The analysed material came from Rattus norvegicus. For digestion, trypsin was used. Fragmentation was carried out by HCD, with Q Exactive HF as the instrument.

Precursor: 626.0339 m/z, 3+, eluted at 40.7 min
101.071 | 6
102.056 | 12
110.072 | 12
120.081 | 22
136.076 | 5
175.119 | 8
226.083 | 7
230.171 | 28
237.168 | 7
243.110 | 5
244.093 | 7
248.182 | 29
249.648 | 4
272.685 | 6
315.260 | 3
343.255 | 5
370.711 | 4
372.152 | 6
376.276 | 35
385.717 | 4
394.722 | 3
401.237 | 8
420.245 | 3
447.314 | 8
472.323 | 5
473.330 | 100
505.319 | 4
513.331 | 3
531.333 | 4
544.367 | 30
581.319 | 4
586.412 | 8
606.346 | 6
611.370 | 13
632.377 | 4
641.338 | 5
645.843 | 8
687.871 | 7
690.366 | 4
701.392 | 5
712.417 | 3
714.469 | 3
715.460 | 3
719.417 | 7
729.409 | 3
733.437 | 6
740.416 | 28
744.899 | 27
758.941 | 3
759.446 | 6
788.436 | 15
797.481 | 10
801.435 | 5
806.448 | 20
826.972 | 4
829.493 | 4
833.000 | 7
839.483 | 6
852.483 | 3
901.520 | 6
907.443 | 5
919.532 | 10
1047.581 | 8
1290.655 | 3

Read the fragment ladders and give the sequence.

Converting the precursor at m/z 626.0339 (3+) to neutral mass gives 1875.080 Da.

From a start of water plus a proton (19.018), the y ions read from the C-terminal end:
y1 376.276: +357.258 = K(+229.16)
y2 473.330: +97.054 = P
y3 586.412: +113.082 = L/I
y4 715.460: +129.048 = E
y5 829.493: +114.033 = N
Delta (MH+ - last y): 1046.59 = a stretch of undetermined residues

b series, read from the N-terminus, beginning at a proton (1.007):
b? 531.333: +530.326 = a stretch of undetermined residues
b? 632.377: +101.044 = T
b? 719.417: +87.040 = S
b? 806.448: +87.031 = S
b? 919.532: +113.084 = L/I
b? 1047.581: +128.049 = Q
b? 1290.655: +243.074 = possibly D + Q, or E + N (order not shown)
Subtract the last b ion from the whole peptide (MH+, less water): 567.42 = a stretch of undetermined residues

Together the steps give [530.326 Da]TSSLQNELPK[TMT6plex], with each open stretch written as its mass. L is written for L/I.

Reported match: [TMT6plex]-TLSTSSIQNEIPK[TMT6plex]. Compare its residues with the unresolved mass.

The gap of 530.326 is [TMT6plex]-TLS, calculated 530.327.
Peptide mass: 1875.072 Da (calculated).

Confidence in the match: firm
Matched peaks: 376.276 (y1); 473.330 (y2); 237.168 (y2²⁺); 586.412 (y3); 715.460 (y4); 829.493 (y5); 531.333 (b3); 632.377 (b4); 719.417 (b5); 806.448 (b6); 919.532 (b7); 1047.581 (b8); 1290.655 (b10); 513.331 (b3-H2O); 701.392 (b5-H2O); 788.436 (b6-H2O); 901.520 (b7-H2O); 372.152 (int(QNE)); 101.071 (immonium Q); 102.056 (immonium E); 230.171 (tag ion)